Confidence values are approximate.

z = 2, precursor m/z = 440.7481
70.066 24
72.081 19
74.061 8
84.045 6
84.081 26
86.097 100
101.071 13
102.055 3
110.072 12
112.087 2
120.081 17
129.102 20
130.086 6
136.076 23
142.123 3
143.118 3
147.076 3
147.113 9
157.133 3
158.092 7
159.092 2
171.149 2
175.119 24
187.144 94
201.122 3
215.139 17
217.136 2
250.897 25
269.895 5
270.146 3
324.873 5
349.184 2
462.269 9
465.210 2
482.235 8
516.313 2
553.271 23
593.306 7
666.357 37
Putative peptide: TIIASGYR
Estimated probability: 0.98
Modified residues: none
Precursor error: +0.3 ppm
Explained intensity: 59%
Bond coverage: 4 of 7
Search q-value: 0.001
Protein match: Staphylococcal-like nuclease CAN1 (CAN1, F4IZC5)
Precursor neutral mass: 879.482 Da
Order not fixed by the main ion series: T1-I2, S5-Y7
What each peak is: 175.119 -> y1, 482.235 -> y4, 553.271 -> y5, 666.357 -> y6, 215.139 -> b2, 158.092 -> y1-NH3, 465.210 -> y4-NH3, 74.061 -> a1, 187.144 -> a2, 86.097 -> Imm-L/I, 112.087 -> Imm-R-NH3, 136.076 -> Imm-Y

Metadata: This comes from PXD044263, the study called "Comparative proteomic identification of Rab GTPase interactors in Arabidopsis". Derived from Arabidopsis thaliana. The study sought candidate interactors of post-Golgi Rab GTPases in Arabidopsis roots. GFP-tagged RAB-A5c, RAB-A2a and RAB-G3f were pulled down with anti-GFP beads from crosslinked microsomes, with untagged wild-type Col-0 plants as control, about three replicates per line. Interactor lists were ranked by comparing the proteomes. Conditions of this sample: strain: Col-0; material: roots; treatment: naphthyl acetic acid; dose: 5 µM; time: 3 days after treatment (17 days growth); medium: 0.3x Murashige and Skoog, 1% sucrose, liquid; extract: anti-GFP co-immunoprecipitation of crosslinked microsomes. Protein digestion was performed with trypsin. Acquisition was done on Q Exactive.